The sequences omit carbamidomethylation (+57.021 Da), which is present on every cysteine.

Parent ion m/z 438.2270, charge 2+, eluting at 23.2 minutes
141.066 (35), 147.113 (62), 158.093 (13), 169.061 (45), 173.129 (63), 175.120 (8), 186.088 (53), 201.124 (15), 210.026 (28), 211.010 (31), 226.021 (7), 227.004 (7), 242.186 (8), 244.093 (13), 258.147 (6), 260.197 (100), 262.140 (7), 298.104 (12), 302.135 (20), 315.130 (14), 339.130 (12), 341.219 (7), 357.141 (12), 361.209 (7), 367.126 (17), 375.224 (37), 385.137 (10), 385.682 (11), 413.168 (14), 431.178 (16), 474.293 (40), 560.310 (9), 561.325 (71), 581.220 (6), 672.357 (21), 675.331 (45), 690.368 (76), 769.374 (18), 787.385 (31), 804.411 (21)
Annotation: {"147.113": "y1", "260.197": "y2", "375.224": "y3", "474.293": "y4", "561.325": "y5", "690.368": "y6", "804.411": "y7", "186.088": "b2", "315.130": "b3", "242.186": "y2-H2O", "672.357": "y6-H2O", "787.385": "y7-NH3", "169.061": "b2-NH3", "298.104": "b3-NH3", "385.137": "b4-NH3", "158.093": "a2", "244.093": "int. NE", "302.135": "int. SVD", "431.178": "int. ESVD"}
Interpretation: ANESVDIK
Chance of being right: 99%
Modifications: none; Elemental formula: C36H62N10O15; Calculated monoisotopic mass: 874.4396 Da; Precursor mass error: -0.2 ppm; Share of listed intensity explained: 65%; Organism: Chlamydomonas reinhardtii

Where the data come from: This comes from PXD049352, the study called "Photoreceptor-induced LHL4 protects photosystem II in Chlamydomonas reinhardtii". This sample is of Chlamydomonas reinhardtii origin. The digestion used trypsin. The mass spectrometer was Orbitrap Exploris 480.